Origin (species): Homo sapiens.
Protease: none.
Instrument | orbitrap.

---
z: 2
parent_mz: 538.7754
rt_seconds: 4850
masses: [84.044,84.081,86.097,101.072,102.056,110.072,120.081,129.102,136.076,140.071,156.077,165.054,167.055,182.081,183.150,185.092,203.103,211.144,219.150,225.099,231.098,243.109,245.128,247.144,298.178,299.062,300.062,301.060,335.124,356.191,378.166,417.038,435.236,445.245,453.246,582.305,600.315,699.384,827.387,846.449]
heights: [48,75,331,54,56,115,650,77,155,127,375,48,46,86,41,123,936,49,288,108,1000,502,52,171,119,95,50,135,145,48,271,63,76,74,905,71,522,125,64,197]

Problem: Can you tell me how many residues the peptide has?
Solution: It has 9 residues.

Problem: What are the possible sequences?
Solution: TEFVFPLSH - almost certain, 99%

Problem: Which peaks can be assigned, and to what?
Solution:
ion	m/z
E-18 immonium	84.044
L/I immonium	86.097
E immonium	102.056
H immonium	110.072
F immonium	120.081
y1	156.077
internal PL-28	183.150
a2	203.103
internal PL	211.144
internal FV-28	219.150
y2-18	225.099
b2	231.098
y2	243.109
internal FP	245.128
internal FV	247.144
internal PLS	298.178
y3	356.191
b3	378.166
y4-18	435.236
internal FPLS	445.245
y4	453.246
y5-18	582.305
y5	600.315
y6	699.384
y7	846.449

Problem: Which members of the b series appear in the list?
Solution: b2 and b3.

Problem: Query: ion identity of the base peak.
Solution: The identity of the m/z 231.098 peak is b2: the first 2 residues (TE), charge 1+.